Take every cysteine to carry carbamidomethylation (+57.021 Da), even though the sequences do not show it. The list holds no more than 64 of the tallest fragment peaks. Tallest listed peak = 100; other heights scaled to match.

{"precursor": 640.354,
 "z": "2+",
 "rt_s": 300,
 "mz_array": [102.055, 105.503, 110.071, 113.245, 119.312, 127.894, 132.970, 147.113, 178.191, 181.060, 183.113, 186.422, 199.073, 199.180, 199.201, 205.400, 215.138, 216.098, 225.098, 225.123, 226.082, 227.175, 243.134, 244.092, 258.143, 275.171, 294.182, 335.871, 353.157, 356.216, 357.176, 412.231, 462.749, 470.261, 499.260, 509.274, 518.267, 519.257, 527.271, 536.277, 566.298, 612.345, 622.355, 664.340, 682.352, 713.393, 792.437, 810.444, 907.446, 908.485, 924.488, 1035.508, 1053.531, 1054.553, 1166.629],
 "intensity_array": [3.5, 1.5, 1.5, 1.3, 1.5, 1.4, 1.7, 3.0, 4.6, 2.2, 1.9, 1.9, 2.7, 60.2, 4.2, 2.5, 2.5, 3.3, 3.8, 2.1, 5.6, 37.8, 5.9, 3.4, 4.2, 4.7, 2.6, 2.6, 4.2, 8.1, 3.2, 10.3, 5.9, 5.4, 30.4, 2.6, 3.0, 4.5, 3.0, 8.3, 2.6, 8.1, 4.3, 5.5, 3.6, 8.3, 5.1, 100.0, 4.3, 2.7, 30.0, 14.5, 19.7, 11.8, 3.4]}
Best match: LLENPTISHQK (0.99)
PTMs: none
Formula: C56H94N16O18
Matched intensity: 84%
Cleavages seen: 10 of 10
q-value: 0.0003
Observed mass: 1278.693 Da
Stretches of unproven order: none
Annotated peaks:
ion	m/z
immonium E	102.055
immonium H	110.071
y1	147.113
a2	199.180
TI internal	215.138
EN-CO internal	216.098
SH internal	225.098
LE-H2O internal	225.123
EN-H2O internal	226.082
b2	227.175
LE internal	243.134
EN internal	244.092
y2-NH3	258.143
y2	275.171
SHQ internal	353.157
b3	356.216
LEN internal	357.176
y3	412.231
y8^2+	462.749
b4	470.261
y4	499.260
y9-H2O^2+	518.267
y9^2+	527.271
y5	612.345
PTISHQ internal	664.340
y6	713.393
y7-H2O	792.437
y7	810.444
y8	924.488
y9-H2O	1035.508
y9	1053.531
y10	1166.629

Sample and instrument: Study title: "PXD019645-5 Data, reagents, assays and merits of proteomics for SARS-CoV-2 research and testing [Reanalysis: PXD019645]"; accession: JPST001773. Digestion of the proteins employed trypsin. The measurements were made on Orbitrap Fusion Lumos.